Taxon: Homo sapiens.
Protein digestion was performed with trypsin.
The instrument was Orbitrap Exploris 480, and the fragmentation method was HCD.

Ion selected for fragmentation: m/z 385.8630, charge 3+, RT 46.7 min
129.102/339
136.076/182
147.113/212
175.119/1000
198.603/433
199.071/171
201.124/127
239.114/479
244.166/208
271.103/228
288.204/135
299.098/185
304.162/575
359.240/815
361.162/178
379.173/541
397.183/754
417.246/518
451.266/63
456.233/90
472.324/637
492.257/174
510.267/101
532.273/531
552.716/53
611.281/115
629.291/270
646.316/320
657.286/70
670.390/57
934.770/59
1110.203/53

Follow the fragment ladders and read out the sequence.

The precursor at m/z 385.8630, charge 3+, has a neutral mass of 1154.567 Da.

y fragments, read from the C-terminus, starting with one water and one proton (19.018):
y1 175.119: +156.101 = R
y2 304.162: +129.043 = E
y3 417.246: +113.084 = L/I
y4 532.273: +115.027 = D
y5 646.316: +114.043 = N
From the last y ion up to MH+: 509.26 = a gap, not read here

b series, read from the N-terminus, starting from a proton (1.007):
b2 239.114: +238.107 = a gap consistent with H + T
b4 397.183: +158.069 = a gap consistent with A + S, or G + T
b5 510.267: +113.084 = L/I

Together the steps give (238.107 Da)(158.069 Da)LNDLER, with each open stretch written as its mass. L is written for L/I.

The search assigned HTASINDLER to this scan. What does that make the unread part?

Gap 238.107 -> HT (238.107)
Gap 158.069 -> AS (158.069)
The whole peptide comes to 1154.568 Da, against 1154.567 measured.

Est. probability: 0.99
Fragment ions: 175.119 (y1); 201.124 (internal-SI); 239.114 (b2); 304.162 (y2); 379.173 (b4-H2O); 397.183 (b4); 417.246 (y3); 492.257 (b5-H2O); 510.267 (b5); 532.273 (y4); 629.291 (y5-NH3); 646.316 (y5)